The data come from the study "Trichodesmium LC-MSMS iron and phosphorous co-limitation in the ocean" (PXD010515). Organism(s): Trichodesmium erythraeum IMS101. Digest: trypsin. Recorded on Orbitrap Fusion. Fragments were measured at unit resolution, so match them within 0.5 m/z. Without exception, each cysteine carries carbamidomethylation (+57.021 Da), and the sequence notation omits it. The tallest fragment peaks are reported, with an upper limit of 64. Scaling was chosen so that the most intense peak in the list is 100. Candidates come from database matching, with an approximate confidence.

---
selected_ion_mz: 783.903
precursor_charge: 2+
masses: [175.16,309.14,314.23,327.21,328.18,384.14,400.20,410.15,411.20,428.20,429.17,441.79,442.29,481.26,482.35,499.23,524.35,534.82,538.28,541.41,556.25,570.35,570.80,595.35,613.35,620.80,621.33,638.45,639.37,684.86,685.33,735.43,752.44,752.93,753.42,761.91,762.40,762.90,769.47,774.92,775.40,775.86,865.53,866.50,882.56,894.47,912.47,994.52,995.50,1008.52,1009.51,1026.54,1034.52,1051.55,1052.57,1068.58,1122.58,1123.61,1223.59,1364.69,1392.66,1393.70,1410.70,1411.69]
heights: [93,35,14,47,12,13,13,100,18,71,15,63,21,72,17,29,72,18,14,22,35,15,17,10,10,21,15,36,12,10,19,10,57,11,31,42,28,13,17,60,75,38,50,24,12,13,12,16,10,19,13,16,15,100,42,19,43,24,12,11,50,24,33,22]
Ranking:
1) [-17.0265]-QSQTAGELNNPIRR, 99%
Calculated monoisotopic mass: 1565.7910 Da | Matched intensity: 64% | Bonds covered: 10 of 13 | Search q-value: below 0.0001 | Protein: Ferredoxin--NADP reductase (Tery_3658, Q10YF4) | Location: 35-48 | Species: Trichodesmium erythraeum | Measured neutral mass: 1565.791 Da | Residues whose order the peaks leave open: Q1-S2, P11-R13
Peak labels: {"410.15": "b4-18", "175.16": "y1", "775.40": "prec-18^2+", "524.35": "y4-17", "481.26": "b5-18", "428.20": "b4", "441.79": "y7^2+", "752.44": "y6-17", "1392.66": "b13", "865.53": "y7-17", "327.21": "b3", "309.14": "b3-18", "556.25": "b6", "499.23": "b5", "866.50": "y7-17 M+1", "1393.70": "b13 M+1", "541.41": "y4", "620.80": "y11^2+", "1068.58": "y9", "685.33": "b7", "1008.52": "b10-18", "534.82": "y9^2+", "482.35": "b5-18 M+1", "570.80": "y10^2+", "769.47": "y6", "994.52": "y8-17", "1026.54": "b10", "429.17": "b4 M+1", "314.23": "y2-17", "538.28": "b6-18", "400.20": "a4", "894.47": "b9-18", "1009.51": "b10-18 M+1", "912.47": "b9", "882.56": "y7", "1364.69": "a13", "684.86": "y12^2+", "995.50": "y8-17 M+1"}